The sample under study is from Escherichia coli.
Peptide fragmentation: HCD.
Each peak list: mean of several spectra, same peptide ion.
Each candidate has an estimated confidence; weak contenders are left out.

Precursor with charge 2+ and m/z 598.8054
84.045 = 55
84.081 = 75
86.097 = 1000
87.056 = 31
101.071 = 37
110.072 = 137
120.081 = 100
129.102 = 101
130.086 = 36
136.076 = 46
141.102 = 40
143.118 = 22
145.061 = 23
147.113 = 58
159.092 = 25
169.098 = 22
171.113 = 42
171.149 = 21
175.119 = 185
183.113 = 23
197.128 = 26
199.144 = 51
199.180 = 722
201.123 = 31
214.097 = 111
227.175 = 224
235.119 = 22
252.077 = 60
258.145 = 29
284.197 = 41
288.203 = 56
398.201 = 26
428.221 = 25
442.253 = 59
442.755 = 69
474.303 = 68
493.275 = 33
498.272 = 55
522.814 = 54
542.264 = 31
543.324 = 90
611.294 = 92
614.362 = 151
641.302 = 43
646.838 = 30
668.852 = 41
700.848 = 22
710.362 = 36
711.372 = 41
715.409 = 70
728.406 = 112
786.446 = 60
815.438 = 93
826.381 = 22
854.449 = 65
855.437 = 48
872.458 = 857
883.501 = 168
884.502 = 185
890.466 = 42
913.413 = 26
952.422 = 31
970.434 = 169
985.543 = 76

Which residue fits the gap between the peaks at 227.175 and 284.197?
The spacing comes out at 57.022. That corresponds to glycine (G), residue mass 57.021.

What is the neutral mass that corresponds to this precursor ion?
Neutral mass: 1195.596 Da; formula: (m/z − 1.00728) × 2.

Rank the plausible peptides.
LLGSNAS(+79.97)SVIR
Reliability: 95%

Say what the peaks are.
y1 175.119, y2 288.203, y4 474.303, y5 641.302, y7 826.381, y8 913.413, y9 970.434, y10 2+ 542.264, b2 227.175, b3 284.197, y5-H3PO4 543.324, y6-H3PO4 614.362, y7-H3PO4 728.406, y8-H3PO4 815.438, y9-H3PO4 872.458, y9-H2O 952.422, y10-H3PO4 985.543, y10-H3PO4 2+ 493.275, a2 199.180, internal-LG-CO 143.118, internal-GS 145.061, internal-LG 171.113, internal-LGS 258.145, immonium L/I 86.097, immonium N 87.056